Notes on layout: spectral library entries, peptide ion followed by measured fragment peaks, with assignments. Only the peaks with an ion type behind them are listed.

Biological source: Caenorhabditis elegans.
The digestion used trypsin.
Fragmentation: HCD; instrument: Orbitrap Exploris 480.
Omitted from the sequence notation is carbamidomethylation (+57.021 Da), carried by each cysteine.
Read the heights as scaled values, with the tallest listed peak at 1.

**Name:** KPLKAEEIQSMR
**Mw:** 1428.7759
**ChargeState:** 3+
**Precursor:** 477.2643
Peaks
651.3453 = 1.000 = y11(2+)
521.2470 = 0.985 = y4
393.1867 = 0.779 = y3
175.1188 = 0.731 = y1
963.4410 = 0.491 = y8
546.2783 = 0.422 = y9(2+)
909.5295 = 0.349 = b8
1091.5399 = 0.321 = y9
//
Certainty: very strong